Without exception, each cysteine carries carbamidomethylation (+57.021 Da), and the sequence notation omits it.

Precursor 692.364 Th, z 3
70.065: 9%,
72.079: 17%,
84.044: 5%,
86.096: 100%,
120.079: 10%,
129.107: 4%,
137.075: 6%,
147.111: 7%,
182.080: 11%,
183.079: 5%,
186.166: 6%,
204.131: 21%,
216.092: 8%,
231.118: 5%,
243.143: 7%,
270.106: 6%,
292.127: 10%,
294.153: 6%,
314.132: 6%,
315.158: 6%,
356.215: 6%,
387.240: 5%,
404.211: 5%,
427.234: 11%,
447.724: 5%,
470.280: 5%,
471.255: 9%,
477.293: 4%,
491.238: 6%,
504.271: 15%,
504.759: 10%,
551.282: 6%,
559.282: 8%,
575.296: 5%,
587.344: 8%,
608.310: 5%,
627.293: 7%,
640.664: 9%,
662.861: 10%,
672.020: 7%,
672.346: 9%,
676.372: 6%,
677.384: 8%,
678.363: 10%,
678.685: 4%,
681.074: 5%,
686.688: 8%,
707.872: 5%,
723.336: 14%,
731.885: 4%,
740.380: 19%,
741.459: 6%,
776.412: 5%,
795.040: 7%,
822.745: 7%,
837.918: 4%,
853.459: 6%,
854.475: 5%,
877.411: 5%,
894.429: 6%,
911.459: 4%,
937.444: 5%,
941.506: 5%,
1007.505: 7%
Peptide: LPTDEALLSQIK[Carbamyl]DGFAEGK - 90%
Modified residues: carbamylation on K12
Formula: C91H147N23O32
Measured neutral mass: 2074.070 Da
Matched peaks: imm(P) (70.065), imm(E-H2O) (84.044), imm(L/I) (86.096), imm(F) (120.079), y1 (147.111), y2 (204.131), internal PTD (314.132), y4 (404.211), y8²⁺ (447.724), y9²⁺ (504.271), y5 (551.282), y10-H2O²⁺ (559.282), y6 (608.310), b6 (627.293), prec-NH3³⁺ (686.688), y7 (723.336), b7 (740.380), b8 (853.459), y8-NH3 (877.411), y8 (894.429), y9 (1007.505)

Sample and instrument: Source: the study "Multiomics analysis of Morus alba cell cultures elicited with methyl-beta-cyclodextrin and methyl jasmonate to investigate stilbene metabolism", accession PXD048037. Sample origin: Morus alba. The sample: material: suspension culture cells; extract: total protein, phenol extraction, tryptic digest. Protease: trypsin. The peptide ions were fragmented by CID; the mass spectrometer was 6550 iFunnel Q-TOF LC/MS.